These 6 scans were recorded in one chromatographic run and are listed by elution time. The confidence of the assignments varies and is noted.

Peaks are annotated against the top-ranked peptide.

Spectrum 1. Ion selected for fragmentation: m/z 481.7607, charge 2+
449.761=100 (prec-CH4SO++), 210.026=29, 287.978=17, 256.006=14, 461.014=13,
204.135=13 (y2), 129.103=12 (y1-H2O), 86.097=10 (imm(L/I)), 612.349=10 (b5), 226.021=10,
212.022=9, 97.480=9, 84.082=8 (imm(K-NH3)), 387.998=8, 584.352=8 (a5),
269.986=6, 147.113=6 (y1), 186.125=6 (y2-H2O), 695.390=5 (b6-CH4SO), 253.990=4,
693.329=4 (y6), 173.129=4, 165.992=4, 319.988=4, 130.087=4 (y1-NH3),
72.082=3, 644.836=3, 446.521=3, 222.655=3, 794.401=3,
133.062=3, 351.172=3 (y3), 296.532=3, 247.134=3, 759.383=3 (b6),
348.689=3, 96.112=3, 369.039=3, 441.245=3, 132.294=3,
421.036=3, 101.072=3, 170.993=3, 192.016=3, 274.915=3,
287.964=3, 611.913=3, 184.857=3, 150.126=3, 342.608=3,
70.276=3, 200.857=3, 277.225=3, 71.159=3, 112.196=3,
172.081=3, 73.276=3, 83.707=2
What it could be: {"IRDNIM[Oxidation]GK": "70%"}

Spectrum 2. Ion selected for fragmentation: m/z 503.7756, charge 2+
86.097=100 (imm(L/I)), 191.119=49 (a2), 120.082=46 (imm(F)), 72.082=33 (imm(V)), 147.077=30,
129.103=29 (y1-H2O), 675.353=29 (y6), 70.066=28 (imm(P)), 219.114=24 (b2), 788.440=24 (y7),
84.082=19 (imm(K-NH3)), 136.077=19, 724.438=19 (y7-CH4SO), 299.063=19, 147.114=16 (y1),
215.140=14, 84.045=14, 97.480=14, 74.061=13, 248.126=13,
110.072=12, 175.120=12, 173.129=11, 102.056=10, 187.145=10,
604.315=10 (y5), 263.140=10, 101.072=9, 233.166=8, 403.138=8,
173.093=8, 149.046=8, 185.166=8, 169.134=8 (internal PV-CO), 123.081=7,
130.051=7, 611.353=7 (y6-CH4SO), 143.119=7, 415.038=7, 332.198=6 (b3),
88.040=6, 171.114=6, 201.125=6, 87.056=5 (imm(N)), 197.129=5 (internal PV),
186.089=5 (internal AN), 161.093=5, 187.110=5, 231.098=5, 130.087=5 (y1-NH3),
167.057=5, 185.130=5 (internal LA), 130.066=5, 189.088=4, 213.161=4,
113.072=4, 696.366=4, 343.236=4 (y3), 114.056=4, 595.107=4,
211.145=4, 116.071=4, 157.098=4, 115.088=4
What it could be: {"AFLANM[Oxidation]PVK": "99%"}
Modified residues: oxidation on M6
Precursor error: +4.9 ppm
Matched intensity: 57%
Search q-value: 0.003

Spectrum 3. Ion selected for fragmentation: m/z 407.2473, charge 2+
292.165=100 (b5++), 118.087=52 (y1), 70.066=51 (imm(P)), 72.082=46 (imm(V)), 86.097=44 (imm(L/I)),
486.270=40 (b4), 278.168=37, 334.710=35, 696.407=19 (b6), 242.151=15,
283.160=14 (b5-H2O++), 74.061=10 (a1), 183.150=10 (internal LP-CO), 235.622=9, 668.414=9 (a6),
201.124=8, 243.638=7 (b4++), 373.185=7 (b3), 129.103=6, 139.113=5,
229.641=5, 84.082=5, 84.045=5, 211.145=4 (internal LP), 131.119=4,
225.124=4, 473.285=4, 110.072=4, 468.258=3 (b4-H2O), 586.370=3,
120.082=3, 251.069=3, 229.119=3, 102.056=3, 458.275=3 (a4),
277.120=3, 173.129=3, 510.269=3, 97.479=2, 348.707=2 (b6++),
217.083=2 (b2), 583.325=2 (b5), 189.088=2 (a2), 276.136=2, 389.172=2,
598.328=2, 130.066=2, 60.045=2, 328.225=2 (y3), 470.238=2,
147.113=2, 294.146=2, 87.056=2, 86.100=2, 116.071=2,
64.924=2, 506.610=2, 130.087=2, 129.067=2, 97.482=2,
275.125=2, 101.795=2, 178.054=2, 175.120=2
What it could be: {"TDRLPIV": "75%"}

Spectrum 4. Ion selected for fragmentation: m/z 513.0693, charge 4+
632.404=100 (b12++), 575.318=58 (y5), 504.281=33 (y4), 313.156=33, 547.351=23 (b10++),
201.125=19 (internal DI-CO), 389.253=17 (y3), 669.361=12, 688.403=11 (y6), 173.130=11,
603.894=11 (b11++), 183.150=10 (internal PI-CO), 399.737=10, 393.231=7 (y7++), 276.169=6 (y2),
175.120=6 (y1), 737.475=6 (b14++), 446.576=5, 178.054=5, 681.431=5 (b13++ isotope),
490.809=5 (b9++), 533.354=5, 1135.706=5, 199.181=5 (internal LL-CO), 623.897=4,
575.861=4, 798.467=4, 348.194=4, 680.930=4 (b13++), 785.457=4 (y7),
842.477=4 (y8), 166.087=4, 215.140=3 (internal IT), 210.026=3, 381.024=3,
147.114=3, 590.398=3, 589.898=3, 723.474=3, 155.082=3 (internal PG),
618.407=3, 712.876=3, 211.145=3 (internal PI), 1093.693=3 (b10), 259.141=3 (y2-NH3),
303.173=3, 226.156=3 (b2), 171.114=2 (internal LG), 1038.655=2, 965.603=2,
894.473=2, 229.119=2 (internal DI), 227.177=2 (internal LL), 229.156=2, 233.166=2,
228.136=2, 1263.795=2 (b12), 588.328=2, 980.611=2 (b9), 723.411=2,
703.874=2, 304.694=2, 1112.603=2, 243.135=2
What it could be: {"KPGFVRPVVLLGPIADITR selected as M+1": "99%"}
Modified residues: none
Matched intensity: 70%
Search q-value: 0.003

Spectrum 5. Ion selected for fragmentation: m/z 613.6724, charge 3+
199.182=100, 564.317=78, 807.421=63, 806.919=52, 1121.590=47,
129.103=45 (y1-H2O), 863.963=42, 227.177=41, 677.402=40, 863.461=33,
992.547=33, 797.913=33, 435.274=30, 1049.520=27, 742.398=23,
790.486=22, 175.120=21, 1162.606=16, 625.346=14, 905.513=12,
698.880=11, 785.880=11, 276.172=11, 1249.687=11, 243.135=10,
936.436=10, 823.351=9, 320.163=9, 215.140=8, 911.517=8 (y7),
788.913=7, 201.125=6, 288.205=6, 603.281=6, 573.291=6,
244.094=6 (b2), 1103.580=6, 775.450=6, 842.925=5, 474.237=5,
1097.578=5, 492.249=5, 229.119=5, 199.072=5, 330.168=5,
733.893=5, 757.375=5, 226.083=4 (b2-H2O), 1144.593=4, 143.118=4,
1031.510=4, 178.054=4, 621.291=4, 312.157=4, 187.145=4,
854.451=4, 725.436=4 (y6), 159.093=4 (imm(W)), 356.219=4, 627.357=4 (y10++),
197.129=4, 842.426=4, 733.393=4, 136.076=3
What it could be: {"ENIDITLQWLIQHSK selected as M+1": "30%"}

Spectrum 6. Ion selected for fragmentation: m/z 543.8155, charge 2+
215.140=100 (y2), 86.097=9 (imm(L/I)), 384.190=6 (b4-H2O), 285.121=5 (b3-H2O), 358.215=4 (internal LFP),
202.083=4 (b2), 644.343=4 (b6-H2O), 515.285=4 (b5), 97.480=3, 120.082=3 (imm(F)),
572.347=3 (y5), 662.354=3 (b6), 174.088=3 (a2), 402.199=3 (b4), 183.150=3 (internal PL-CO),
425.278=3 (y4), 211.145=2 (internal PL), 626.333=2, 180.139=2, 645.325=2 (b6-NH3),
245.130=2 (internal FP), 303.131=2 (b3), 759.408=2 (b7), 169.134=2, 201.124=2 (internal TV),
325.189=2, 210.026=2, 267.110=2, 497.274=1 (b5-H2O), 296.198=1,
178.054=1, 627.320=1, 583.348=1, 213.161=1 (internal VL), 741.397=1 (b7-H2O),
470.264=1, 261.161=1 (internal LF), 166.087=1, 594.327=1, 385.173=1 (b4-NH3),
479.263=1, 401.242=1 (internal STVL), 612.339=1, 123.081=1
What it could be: {"NSTVLFPLPV": "99%"}
Modified residues: none
Precursor error: +4.0 ppm
Matched intensity: 87%
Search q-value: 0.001

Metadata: Sample details: organism: Montipora capitata; material: skeletal matrix; treatment: non-bleached. Proteolysis was carried out with trypsin. Spectra were acquired by HCD fragmentation; the instrument was Q Exactive.